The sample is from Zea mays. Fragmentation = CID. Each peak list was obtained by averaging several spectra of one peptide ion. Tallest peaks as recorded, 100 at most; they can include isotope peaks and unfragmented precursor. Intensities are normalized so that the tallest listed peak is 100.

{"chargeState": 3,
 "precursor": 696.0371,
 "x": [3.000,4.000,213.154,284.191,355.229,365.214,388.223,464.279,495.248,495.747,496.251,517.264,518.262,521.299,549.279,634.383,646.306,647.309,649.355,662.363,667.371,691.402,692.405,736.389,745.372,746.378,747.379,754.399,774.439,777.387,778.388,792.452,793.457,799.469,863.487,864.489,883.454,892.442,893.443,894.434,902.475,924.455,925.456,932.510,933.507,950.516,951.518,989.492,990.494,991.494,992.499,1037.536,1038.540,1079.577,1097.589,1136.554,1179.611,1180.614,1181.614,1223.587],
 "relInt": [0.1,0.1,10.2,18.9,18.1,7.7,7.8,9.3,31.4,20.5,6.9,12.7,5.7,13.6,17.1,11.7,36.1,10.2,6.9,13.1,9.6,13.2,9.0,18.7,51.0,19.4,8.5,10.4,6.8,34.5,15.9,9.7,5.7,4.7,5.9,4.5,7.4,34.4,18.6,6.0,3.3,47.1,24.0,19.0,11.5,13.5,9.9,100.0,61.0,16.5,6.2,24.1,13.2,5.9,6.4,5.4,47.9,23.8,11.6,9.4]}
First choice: PVPAVGLGTASFPFVEENVR
Certainty: almost certain
Assigned peaks: 388.22 y3, 517.26 y4, 646.31 y5, 745.37 y6, 892.44 y7, 989.49 y8, 495.25 y8^2, 1136.55 y9, 1223.59 y10, 365.21 b4, 464.28 b5, 521.30 b6, 634.38 b7, 691.40 b8, 792.45 b9, 863.49 b10, 950.52 b11, 1097.59 b12, 774.44 b9-H2O, 932.51 b11-H2O, 1079.58 b12-H2O, 495.75 y8^2 M+1, 496.25 y8^2 M+2, 518.26 y4 M+1, 647.31 y5 M+1, 692.41 b8 M+1, 746.38 y6 M+1, 747.38 y6 M+2, 793.46 b9 M+1, 864.49 b10 M+1, 893.44 y7 M+1, 894.43 y7 M+2, 933.51 b11-H2O M+1, 951.52 b11 M+1, 990.49 y8 M+1, 991.49 y8 M+2, 992.50 y8 M+3